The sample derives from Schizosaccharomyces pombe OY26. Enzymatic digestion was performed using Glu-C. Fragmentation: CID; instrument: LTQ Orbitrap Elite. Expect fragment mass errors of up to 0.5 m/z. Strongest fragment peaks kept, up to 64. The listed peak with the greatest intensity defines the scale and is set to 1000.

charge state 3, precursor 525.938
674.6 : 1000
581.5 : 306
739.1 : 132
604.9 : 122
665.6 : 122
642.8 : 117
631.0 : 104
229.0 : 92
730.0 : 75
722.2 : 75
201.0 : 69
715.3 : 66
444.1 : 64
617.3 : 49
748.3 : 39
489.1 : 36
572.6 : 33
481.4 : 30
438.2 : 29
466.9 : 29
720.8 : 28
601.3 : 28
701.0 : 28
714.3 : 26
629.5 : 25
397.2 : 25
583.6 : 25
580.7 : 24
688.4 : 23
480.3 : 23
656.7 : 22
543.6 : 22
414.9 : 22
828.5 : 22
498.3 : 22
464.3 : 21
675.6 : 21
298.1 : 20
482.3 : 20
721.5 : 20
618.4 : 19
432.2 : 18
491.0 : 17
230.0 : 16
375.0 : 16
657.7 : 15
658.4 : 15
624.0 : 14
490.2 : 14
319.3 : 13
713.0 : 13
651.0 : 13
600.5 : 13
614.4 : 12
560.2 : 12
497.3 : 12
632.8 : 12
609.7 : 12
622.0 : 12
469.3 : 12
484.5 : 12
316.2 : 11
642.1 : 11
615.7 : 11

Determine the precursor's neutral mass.
Taking the proton mass 1.00728 off the m/z and then multiplying by 3 gives 1574.792 Da.

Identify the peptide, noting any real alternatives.
VESVTQALFHTSKE
Certainty: very high
Other possibilities: nothing close

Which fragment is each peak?
- a2, 201.0
- b2, 229.0
- b3-H2O, 298.1
- b4-H2O, 397.2
- y4, 464.3
- y8 2+, 466.9
- y10 2+, 581.5
- y5, 601.3
- y11 2+, 631.0
- y12-H2O 2+, 665.6
- y12 2+, 674.6
- b7, 715.3
- y13 2+, 739.1
- y6, 748.3
- b8, 828.5